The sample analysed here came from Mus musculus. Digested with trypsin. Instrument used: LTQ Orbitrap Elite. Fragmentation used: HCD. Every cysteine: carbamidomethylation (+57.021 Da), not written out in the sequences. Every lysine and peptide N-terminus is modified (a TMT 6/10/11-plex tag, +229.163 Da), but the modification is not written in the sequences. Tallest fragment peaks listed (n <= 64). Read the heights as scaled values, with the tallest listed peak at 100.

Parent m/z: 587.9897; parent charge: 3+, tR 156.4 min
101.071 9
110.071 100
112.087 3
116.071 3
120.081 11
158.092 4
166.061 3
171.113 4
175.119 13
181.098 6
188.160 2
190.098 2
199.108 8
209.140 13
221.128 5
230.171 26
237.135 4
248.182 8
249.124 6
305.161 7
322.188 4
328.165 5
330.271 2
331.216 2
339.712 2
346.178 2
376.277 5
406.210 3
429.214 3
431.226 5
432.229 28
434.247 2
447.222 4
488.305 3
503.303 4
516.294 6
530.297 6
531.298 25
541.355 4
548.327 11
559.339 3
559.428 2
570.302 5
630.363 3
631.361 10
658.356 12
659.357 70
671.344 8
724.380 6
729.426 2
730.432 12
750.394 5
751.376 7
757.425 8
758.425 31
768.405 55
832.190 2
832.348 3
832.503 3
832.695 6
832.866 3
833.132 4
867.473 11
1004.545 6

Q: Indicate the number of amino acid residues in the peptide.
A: The peptide has 13 residues.

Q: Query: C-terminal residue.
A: Arginine, symbol R.

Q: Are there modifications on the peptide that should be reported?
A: The answer is no.

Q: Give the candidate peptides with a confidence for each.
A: SDVQVHVPTFTFR
Est. probability: 0.99

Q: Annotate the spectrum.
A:
101.071	imm. Q
110.071	imm. H
112.087	imm. R-17
120.081	imm. F
158.092	y1-17
171.113	PT-28 internal
175.119	y1
181.098	PT-18 internal
199.108	PT internal
209.140	VH-28 internal
221.128	TF-28 internal
230.171	whole tag
237.135	VH internal
249.124	TF internal
305.161	y2-17
322.188	y2
328.165	PTF-18 internal
346.178	PTF internal
406.210	y3-17
432.229	b2
447.222	PTFT internal
503.303	a3
531.298	b3
570.302	y4
631.361	a4
659.357	b4
730.432	a5
750.394	y6-18
751.376	y6-17
758.425	b5
768.405	y6
867.473	y7

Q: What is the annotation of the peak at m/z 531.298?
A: The peak at m/z 531.298 comes from b3, that is, the first 3 residues (SDV), charge 1+.

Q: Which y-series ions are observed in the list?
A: y1, y2, y4, y6 and y7.

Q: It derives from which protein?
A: Interferon-inducible double-stranded RNA-dependent protein kinase activator A (Prkra, Q9WTX2), residues 57 to 69.

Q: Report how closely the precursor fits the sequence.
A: Expected m/z 587.9877; deviation +3.4 ppm.